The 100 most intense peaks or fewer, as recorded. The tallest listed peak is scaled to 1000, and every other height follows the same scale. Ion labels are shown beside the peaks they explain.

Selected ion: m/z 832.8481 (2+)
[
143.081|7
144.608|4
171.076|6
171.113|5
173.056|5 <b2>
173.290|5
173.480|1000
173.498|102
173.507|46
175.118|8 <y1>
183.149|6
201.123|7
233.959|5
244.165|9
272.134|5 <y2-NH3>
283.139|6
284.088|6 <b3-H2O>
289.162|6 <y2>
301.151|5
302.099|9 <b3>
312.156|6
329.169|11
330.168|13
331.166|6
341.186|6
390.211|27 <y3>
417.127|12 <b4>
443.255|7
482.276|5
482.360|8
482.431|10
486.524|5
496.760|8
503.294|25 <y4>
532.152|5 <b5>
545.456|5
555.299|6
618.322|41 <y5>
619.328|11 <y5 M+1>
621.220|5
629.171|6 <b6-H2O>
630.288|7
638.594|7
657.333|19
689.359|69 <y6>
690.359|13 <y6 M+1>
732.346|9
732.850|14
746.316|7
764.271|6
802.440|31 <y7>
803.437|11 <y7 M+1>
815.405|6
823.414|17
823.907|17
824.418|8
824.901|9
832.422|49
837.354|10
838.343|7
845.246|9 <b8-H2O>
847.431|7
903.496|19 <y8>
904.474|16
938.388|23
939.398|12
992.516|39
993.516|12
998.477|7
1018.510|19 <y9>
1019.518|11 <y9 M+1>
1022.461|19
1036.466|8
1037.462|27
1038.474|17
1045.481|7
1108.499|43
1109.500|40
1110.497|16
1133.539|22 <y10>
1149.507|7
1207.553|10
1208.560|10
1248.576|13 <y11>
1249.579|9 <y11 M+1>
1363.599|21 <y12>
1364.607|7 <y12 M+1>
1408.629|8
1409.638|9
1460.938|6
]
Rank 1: DGEDDDDTIADITNR (0.99)
Modifications: none
Calculated monoisotopic mass: 1663.6809 Da
Share of listed intensity explained: 19%
Bond coverage: 13 of 14
Neutral mass: 1663.682 Da
Residues whose order the peaks leave open: D1-G2

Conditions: Source species: Sus scrofa. The sample: material: vocal fold; treatment: decellularized. The proteins had been digested by trypsin. Spectra were acquired on Orbitrap Fusion.